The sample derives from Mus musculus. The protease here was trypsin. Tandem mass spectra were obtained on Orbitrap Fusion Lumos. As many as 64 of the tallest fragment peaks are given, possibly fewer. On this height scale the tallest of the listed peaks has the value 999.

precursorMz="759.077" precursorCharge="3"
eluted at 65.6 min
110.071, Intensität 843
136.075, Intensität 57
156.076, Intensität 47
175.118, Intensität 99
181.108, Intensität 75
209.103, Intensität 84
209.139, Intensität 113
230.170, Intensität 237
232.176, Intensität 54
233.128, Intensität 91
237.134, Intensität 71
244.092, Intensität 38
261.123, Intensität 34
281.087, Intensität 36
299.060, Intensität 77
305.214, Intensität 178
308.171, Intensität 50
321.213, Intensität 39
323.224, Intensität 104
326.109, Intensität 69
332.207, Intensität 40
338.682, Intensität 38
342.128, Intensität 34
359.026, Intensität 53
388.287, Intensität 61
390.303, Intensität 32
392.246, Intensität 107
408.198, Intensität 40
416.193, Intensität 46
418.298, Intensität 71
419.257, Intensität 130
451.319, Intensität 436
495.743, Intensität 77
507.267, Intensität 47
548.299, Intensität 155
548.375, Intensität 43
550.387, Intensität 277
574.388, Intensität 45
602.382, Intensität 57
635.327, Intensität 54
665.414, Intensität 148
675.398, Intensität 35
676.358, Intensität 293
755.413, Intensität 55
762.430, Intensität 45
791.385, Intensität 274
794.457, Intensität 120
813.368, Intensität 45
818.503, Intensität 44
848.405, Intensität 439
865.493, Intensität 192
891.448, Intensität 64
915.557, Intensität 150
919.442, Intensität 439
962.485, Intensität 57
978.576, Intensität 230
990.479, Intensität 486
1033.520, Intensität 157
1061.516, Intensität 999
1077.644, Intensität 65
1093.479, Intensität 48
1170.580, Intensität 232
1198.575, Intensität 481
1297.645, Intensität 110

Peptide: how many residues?
16 residues in total.

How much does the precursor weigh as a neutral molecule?
(m/z − 1.00728) × 3 = 2274.209 Da.

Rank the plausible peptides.
[TMTpro]-NEQN[Deamidated]GAAAHVIAEDVK[TMTpro] (prob. 99%)

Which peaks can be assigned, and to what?
110.071 -> immonium H | 181.108 -> internal AH-28 | 209.103 -> internal AH | 209.139 -> internal HV-28 | 237.134 -> internal HV | 244.092 -> internal QN[Deamidated] | 305.214 -> whole tag | 308.171 -> internal AHV | 419.257 -> b1 | 451.319 -> y1 | 548.299 -> b2 | 550.387 -> y2 | 665.414 -> y3 | 676.358 -> b3 | 791.385 -> b4 | 794.457 -> y4 | 848.405 -> b5 | 865.493 -> y5 | 891.448 -> a6 | 919.442 -> b6 | 962.485 -> a7 | 978.576 -> y6 | 990.479 -> b7 | 1033.520 -> a8 | 1061.516 -> b8 | 1077.644 -> y7 | 1170.580 -> a9 | 1198.575 -> b9 | 1297.645 -> b10